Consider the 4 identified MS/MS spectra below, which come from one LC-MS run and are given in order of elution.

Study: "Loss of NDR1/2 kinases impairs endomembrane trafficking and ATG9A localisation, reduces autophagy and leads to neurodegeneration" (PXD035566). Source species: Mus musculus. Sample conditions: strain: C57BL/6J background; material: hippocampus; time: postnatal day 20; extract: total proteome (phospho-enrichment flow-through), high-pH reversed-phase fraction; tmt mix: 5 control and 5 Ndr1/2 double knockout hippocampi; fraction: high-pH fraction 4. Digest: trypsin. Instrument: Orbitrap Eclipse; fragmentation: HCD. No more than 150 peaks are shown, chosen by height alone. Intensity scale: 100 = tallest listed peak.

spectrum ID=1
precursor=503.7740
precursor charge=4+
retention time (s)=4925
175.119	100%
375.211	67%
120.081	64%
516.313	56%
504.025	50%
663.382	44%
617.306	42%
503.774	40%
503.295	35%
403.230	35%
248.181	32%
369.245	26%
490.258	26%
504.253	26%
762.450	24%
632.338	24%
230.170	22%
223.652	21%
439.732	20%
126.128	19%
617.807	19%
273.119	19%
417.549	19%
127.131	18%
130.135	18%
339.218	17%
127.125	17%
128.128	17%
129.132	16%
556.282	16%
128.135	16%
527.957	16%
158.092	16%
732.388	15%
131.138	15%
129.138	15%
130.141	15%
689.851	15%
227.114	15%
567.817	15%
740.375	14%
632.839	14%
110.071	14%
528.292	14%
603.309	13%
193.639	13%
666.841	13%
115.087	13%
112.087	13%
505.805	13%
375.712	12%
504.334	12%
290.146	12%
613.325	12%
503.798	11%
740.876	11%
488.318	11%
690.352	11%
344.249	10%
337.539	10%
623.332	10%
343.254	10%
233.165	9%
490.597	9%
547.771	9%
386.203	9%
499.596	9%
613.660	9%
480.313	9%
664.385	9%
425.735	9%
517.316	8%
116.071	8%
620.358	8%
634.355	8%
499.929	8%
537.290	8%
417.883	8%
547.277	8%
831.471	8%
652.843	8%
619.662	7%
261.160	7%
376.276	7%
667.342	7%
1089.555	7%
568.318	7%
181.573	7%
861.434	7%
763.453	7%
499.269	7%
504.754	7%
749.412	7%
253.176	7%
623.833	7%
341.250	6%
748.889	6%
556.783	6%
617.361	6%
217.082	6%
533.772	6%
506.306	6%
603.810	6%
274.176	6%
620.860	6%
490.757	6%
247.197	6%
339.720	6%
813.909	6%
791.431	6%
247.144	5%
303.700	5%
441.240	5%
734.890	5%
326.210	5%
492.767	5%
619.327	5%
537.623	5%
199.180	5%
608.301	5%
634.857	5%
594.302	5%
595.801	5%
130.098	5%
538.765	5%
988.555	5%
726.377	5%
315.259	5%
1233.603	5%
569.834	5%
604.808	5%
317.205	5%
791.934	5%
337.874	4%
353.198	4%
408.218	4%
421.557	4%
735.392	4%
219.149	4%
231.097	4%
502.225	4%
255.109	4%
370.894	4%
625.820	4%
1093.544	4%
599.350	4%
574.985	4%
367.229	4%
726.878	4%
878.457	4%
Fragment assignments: 175.119 y1, 290.146 y2, 403.230 y3, 516.313 y4, 663.382 y5, 762.450 y6, 567.817 y9^2, 632.338 y10^2, 689.851 y11^2, 740.375 y12^2, 813.909 y13^2, 193.639 b1^2, 749.412 b4, 375.211 b4^2, 878.457 b5, 439.732 b5^2, 547.771 b7^2, 625.820 b8^2, 417.549 b8^3, 748.889 b10^2, 499.596 b10^3, 537.290 b11^3, 574.985 b12^3, 613.325 b13^3, 158.092 y1-NH3, 273.119 y2-NH3, 386.203 y3-NH3, 988.555 y8-NH3, 623.332 y10-H2O^2, 617.361 b3-NH3, 732.388 b4-NH3, 861.434 b5-NH3, 538.765 b7-H2O^2, 1233.603 b8-NH3, 617.306 b8-NH3^2, 666.841 b9-NH3^2, 499.269 prec-H2O^4, 503.774 prec^4, 217.082 internal TD, 219.149 internal VF-CO, 233.165 internal FL-CO, 247.144 internal VF, 261.160 internal FL, 502.225 internal EESR, 112.087 imm. R-NH3, 120.081 imm. F, 230.170 tag ion, 126.128 reporter, 127.125 reporter, 127.131 reporter, 128.128 reporter, 128.135 reporter, 129.132 reporter, 129.138 reporter, 130.135 reporter, 130.141 reporter, 131.138 reporter, 375.712 b4^2+i, 417.883 b8^3+i, 499.929 b10^3+i, 504.025 prec^4+i, 517.316 y4+i, 537.623 b11^3+i, 568.318 y9^2+i, 613.660 b13^3+i, 617.807 b8-NH3^2+i, 623.833 y10-H2O^2+i, 632.839 y10^2+i, 664.385 y5+i, 667.342 b9-NH3^2+i, 690.352 y11^2+i, 740.876 y12^2+i, 763.453 y6+i
Plausible peptides: {"[TMT6plex]-RFTDEESRVFLLDR": 0.99}
PTMs: a TMT 6/10/11-plex tag on the N-terminus | Chemical formula: C86[13C]4H143N24[15N]O27 | Calculated mass: 2011.0690 Da | Backbone bonds with an ion: 12 of 13 | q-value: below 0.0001

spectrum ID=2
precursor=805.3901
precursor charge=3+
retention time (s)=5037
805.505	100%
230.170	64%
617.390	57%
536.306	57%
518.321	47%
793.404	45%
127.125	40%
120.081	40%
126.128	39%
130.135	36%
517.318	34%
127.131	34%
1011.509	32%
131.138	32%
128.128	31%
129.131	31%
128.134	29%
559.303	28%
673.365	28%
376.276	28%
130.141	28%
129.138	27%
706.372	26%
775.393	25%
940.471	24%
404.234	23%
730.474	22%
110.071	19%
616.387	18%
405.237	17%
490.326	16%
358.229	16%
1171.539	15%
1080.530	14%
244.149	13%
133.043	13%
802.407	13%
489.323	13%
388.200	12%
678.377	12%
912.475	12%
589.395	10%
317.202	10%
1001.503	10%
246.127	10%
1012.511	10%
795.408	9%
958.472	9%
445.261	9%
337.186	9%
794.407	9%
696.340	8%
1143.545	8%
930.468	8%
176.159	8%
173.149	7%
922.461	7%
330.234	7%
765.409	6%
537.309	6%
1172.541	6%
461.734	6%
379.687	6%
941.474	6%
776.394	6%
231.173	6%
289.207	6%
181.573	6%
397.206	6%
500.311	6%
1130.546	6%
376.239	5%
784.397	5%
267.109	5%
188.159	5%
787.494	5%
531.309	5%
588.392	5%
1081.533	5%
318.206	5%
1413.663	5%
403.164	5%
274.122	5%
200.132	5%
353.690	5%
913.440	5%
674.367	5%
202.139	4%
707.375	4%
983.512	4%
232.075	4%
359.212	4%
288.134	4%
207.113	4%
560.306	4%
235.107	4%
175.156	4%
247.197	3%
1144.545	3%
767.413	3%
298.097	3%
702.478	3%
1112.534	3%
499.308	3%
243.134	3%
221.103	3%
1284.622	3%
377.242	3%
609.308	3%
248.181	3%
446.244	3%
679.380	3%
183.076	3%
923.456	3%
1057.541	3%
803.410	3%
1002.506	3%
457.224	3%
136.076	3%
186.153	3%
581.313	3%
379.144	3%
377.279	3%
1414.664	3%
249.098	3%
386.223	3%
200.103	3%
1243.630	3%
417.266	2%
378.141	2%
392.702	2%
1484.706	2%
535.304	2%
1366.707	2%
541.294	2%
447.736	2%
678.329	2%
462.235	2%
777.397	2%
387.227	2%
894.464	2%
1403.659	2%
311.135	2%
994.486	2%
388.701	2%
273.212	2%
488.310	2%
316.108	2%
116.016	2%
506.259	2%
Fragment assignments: 376.276 y1, 536.306 y2, 673.365 y3, 337.186 y3^2, 802.407 y4, 930.468 y5, 1001.503 y6, 1130.546 y7, 1243.630 y8, 1403.659 y9, 358.229 b1, 445.261 b2, 559.303 b3, 706.372 b4, 793.404 b5, 940.471 b6, 1011.509 b7, 1171.539 b8, 1284.622 b9, 1413.663 b10, 1484.706 b11, 784.397 y4-H2O, 392.702 y4-H2O^2, 913.440 y5-NH3, 457.224 y5-NH3^2, 1112.534 y7-H2O, 541.294 b3-H2O, 775.393 b5-H2O, 922.461 b6-H2O, 994.486 b7-NH3, 330.234 a1, 417.266 a2, 531.309 a3, 678.377 a4, 765.409 a5, 912.475 a6, 983.512 a7, 1143.545 a8, 200.103 internal AQ, 207.113 internal FS-CO, 232.075 internal AC[Carbamidomethyl], 235.107 internal FS, 243.134 internal LE, 246.127 internal C[Carbamidomethyl]L-CO, 249.098 internal EH-H2O, 267.109 internal EH, 274.122 internal C[Carbamidomethyl]L, 298.097 internal HC[Carbamidomethyl], 379.144 internal FAC[Carbamidomethyl], 403.164 internal C[Carbamidomethyl]LE, 110.071 imm. H, 120.081 imm. F, 133.043 imm. C(cam), 230.170 tag ion, 126.128 reporter, 127.125 reporter, 127.131 reporter, 128.128 reporter, 128.134 reporter, 129.131 reporter, 129.138 reporter, 130.135 reporter, 130.141 reporter, 131.138 reporter, 231.173 tag ion+i, 377.279 y1+i, 537.309 y2+i, 560.306 b3+i, 674.367 y3+i, 679.380 a4+i, 707.375 b4+i, 776.394 b5-H2O+i, 777.397 b5-H2O+2i, 794.407 b5+i, 803.410 y4+i, 941.474 b6+i, 1002.506 y6+i, 1012.511 b7+i, 1144.545 a8+i, 1172.541 b8+i, 1414.664 b10+i
Plausible peptides: {"[TMT6plex]-QSNFSFAC[Carbamidomethyl]LEAQEHC[Carbamidomethyl]K[TMT6plex]": 0.99}
PTMs: a TMT 6/10/11-plex tag on the N-terminus, carbamidomethylation on C8, carbamidomethylation on C15 and a TMT 6/10/11-plex tag on K16 | Chemical formula: C98[13C]8H162N26[15N]2O32S2 | Calculated mass: 2413.1560 Da | Backbone bonds with an ion: 15 of 15 | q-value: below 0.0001

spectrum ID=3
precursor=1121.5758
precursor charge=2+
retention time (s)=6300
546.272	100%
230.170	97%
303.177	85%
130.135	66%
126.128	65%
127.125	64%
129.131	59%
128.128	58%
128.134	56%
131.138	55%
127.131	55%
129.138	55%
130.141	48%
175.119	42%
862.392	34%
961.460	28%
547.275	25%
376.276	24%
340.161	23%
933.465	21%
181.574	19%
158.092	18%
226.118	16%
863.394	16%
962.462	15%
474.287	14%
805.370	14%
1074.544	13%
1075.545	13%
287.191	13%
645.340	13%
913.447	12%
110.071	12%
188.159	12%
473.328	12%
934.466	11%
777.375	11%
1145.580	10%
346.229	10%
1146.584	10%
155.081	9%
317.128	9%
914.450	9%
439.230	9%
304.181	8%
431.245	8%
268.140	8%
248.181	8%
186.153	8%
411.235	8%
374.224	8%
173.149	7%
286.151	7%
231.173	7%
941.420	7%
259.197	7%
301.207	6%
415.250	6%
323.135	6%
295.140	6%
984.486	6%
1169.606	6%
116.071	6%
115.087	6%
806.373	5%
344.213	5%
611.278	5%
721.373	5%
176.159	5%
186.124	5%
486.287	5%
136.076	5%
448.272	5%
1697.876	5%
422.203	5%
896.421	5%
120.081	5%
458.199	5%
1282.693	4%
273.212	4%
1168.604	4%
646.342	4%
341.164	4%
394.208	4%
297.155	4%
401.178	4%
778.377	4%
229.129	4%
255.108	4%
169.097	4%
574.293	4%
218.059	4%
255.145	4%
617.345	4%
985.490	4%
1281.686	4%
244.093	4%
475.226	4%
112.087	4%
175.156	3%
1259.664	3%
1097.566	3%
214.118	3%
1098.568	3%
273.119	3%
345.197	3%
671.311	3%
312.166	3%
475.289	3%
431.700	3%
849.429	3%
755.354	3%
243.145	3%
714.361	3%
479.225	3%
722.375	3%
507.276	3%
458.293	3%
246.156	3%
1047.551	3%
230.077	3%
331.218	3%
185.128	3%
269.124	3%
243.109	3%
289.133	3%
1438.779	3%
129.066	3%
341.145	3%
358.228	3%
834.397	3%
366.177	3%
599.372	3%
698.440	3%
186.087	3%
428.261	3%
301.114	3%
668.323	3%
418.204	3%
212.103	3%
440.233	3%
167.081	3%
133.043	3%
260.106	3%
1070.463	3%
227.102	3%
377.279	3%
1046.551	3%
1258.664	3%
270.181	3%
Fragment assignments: 175.119 y1, 246.156 y2, 303.177 y3, 418.204 y4, 475.226 y5, 574.293 y6, 913.447 y10, 984.486 y11, 1097.566 y12, 1168.604 y13, 1281.686 y14, 287.191 b1, 374.224 b2, 431.245 b3, 546.272 b4, 645.340 b5, 805.370 b6, 862.392 b7, 961.460 b8, 1074.544 b9, 1145.580 b10, 1258.664 b11, 158.092 y1-NH3, 229.129 y2-NH3, 286.151 y3-NH3, 401.178 y4-NH3, 458.199 y5-NH3, 671.311 y7-NH3, 896.421 y10-NH3, 259.197 a1, 346.229 a2, 617.345 a5, 777.375 a6, 834.397 a7, 933.465 a8, 1046.551 a9, 129.066 internal GA, 155.081 internal PG, 169.097 internal AP, 185.128 internal LA, 186.087 internal AN, 186.124 internal NV-CO, 214.118 internal NV, 218.059 internal C[Carbamidomethyl]G, 226.118 internal APG, 230.077 internal GDG, 243.109 internal GAN, 244.093 internal DGA, 260.106 internal VC[Carbamidomethyl], 270.181 internal GVL, 297.155 internal APGA, 301.114 internal GDGA, 317.128 internal VC[Carbamidomethyl]G, 340.161 internal PGAN, 439.230 internal PGANV, 112.087 imm. R-NH3, 133.043 imm. C(cam), 230.170 tag ion, 126.128 reporter, 127.125 reporter, 127.131 reporter, 128.128 reporter, 128.134 reporter, 129.131 reporter, 129.138 reporter, 130.135 reporter, 130.141 reporter, 131.138 reporter, 231.173 tag ion+i, 304.181 y3+i, 341.164 internal PGAN+i, 440.233 internal PGANV+i, 547.275 b4+i, 646.342 b5+i, 778.377 a6+i, 806.373 b6+i, 863.394 b7+i, 914.450 y10+i, 934.466 a8+i, 962.462 b8+i, 985.490 y11+i, 1047.551 a9+i, 1075.545 b9+i, 1098.568 y12+i, 1146.584 b10+i, 1169.606 y13+i, 1259.664 b11+i, 1282.693 y14+i
Plausible peptides: {"[TMT6plex]-GSGDVC[Carbamidomethyl]GVLALAPGANVGDGAR": 0.99}
PTMs: a TMT 6/10/11-plex tag on the N-terminus and carbamidomethylation on C6 | Chemical formula: C90[13C]4H157N28[15N]O32S | Calculated mass: 2241.1375 Da | Backbone bonds with an ion: 18 of 21 | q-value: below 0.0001

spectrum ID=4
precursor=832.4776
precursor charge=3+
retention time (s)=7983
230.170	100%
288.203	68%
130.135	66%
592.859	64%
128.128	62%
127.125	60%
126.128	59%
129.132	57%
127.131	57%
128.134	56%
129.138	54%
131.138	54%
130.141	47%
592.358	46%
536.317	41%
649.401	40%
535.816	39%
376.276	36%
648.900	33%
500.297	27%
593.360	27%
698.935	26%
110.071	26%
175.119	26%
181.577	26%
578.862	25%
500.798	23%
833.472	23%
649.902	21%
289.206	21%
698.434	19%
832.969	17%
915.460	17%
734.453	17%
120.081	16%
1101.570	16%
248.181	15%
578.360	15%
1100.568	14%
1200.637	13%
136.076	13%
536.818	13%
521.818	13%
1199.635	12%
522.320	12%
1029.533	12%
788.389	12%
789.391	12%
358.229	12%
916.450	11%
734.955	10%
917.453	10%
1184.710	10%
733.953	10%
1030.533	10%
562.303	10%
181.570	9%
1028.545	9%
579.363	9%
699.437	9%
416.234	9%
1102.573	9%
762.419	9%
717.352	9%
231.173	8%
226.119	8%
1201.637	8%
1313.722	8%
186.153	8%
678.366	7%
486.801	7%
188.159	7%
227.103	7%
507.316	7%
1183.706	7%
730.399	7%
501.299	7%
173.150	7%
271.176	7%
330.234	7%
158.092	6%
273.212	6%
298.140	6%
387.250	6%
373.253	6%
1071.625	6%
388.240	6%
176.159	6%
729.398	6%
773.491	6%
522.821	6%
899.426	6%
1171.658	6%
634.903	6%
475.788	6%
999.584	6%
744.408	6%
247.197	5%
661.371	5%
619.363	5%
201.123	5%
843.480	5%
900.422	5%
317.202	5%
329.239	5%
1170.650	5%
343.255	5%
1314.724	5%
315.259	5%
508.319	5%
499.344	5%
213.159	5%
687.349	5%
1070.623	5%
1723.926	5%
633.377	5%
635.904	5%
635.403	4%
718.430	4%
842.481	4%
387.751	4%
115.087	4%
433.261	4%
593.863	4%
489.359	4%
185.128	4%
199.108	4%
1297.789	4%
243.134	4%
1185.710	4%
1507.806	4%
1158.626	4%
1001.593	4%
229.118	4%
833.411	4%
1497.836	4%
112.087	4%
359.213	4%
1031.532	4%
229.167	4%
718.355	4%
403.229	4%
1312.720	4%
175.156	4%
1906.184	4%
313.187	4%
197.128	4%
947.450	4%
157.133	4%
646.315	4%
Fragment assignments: 175.119 y1, 288.203 y2, 403.229 y3, 646.315 y5, 717.352 y6, 788.389 y7, 916.450 y8, 1029.533 y9, 1100.568 y10, 1199.635 y11, 1312.720 y12, 416.234 b2, 773.491 b3, 387.250 b3^2, 999.584 b5, 500.297 b5^2, 1070.623 b6, 535.816 b6^2, 1183.706 b7, 592.358 b7^2, 648.900 b8^2, 698.434 b9^2, 733.953 b10^2, 158.092 y1-NH3, 271.176 y2-NH3, 899.426 y8-NH3, 388.240 a2, 298.140 internal PEA, 313.187 internal ALQ, 112.087 imm. R-NH3, 230.170 tag ion, 126.128 reporter, 127.125 reporter, 127.131 reporter, 128.128 reporter, 128.134 reporter, 129.132 reporter, 129.138 reporter, 130.135 reporter, 130.141 reporter, 131.138 reporter, 231.173 tag ion+i, 289.206 y2+i, 387.751 b3^2+i, 500.798 b5^2+i, 501.299 b5^2+2i, 536.317 b6^2+i, 536.818 b6^2+2i, 592.859 b7^2+i, 593.360 b7^2+2i, 593.863 b7^2+3i, 649.401 b8^2+i, 649.902 b8^2+2i, 698.935 b9^2+i, 699.437 b9^2+2i, 718.355 y6+i, 734.453 b10^2+i, 734.955 b10^2+2i, 789.391 y7+i, 900.422 y8-NH3+i, 917.453 y8+i, 1030.533 y9+i, 1031.532 y9+2i, 1071.625 b6+i, 1101.570 y10+i, 1102.573 y10+2i, 1184.710 b7+i, 1185.710 b7+2i, 1200.637 y11+i, 1201.637 y11+2i
Plausible peptides: {"[TMT6plex]-GEK[TMT6plex]PEALIVALQAANEDLR": 0.99}
PTMs: a TMT 6/10/11-plex tag on the N-terminus and a TMT 6/10/11-plex tag on K3 | Chemical formula: C104[13C]8H189N27[15N]2O34 | Calculated mass: 2494.4161 Da | Backbone bonds with an ion: 15 of 18 | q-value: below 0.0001
Probable co-eluting peptide: [TMT6plex]-SPDTGLDLPQLLYHVENK[TMT6plex], charge 3, m/z 833.13; its peaks: 376.276 y1, 619.363 y3, 687.349 b5, 718.430 y4, 915.460 b7, 1028.545 b8